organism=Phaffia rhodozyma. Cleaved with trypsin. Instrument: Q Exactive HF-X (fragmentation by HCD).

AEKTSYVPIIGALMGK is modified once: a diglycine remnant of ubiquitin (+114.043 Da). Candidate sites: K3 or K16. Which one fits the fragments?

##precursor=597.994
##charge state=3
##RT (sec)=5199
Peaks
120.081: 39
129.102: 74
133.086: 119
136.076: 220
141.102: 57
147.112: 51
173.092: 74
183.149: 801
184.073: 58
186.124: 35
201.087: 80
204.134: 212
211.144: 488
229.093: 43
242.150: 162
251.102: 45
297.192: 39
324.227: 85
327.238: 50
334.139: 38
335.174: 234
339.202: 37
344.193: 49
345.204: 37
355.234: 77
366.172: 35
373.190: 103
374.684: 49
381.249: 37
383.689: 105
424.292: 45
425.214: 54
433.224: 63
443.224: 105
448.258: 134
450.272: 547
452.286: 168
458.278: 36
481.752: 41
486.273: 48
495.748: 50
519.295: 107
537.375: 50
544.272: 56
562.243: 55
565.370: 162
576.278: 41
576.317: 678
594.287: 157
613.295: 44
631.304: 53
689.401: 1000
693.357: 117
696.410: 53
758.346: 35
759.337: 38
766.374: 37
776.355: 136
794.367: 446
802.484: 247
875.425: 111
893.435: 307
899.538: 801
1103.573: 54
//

Result: site K3, AEK(gg)TSYVPIIGALMGK. The ions y6 at 576.317, y7 at 689.401 and y9 at 899.538 fit K3 and not K16.

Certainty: 99%
Annotated peaks:
mz,ion
689.40,y7
183.15,internal-PI-CO
899.54,y9
576.32,y6
450.27,y9++
211.14,internal-PI
794.37,b6
893.44,b7
802.48,y8
335.17,y3
136.08,immonium Y
204.13,y2
452.29,internal-PIIGA
242.15,internal-IGA
565.37,internal-PIIGAL
594.29,internal-K(gg)TSY
776.36,b6-H2O
448.26,y4
875.43,b7-H2O
519.30,y5
443.22,b3
373.19,internal-GALM
324.23,internal-PII
201.09,b2
355.23,internal-IIGA
173.09,a2
129.10,y1-H2O
544.27,b4
425.21,b3-H2O
1103.57,b9
631.30,b5
147.11,y1
495.75,b8++
344.19,internal-K(gg)T
251.10,internal-SY
613.30,b5-H2O
766.37,a6
345.20,y7++
381.25,internal-PIIG
186.12,y2-H2O